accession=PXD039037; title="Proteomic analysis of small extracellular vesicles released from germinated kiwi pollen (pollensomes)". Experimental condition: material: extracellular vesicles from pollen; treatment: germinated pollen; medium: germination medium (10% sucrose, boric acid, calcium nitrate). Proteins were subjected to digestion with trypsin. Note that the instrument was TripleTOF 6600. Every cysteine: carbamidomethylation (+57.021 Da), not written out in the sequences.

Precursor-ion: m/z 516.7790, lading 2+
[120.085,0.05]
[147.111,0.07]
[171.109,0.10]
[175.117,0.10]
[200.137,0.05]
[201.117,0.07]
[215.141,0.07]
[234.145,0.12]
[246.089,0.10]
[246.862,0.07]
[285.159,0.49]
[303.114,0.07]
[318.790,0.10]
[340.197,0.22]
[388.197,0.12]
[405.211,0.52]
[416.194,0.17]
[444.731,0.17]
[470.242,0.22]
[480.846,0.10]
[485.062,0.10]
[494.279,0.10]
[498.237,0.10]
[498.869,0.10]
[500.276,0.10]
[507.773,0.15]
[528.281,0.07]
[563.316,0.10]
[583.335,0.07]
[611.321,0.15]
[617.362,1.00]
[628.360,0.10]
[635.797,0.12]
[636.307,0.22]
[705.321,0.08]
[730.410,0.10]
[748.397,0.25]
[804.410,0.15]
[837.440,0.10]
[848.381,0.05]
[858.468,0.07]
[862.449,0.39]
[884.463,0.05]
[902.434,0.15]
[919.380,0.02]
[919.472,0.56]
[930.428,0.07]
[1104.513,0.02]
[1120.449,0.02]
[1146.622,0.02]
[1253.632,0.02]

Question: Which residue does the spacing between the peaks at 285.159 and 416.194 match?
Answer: The gap comes to 131.035. The residue that fits is methionine (M), residue mass 131.040.

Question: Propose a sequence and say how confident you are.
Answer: LGNMVIGNSK, secure, 99%

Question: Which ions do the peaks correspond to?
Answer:
147.111: y1+
234.145: y2+
246.089: NM internal
285.159: b3+
303.114: GNM internal
405.211: y4+
416.194: b4+
498.237: b5-NH3+
500.276: y5-H2O+
507.773: precursor-H2O++
611.321: b6-NH3+
617.362: y6+
628.360: b6+
748.397: y7+
862.449: y8+
902.434: y9-NH3+
919.472: y9+

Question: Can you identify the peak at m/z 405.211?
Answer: Assignment for m/z 405.211: y4+, i.e. the last 4 residues (GNSK), charge 1+.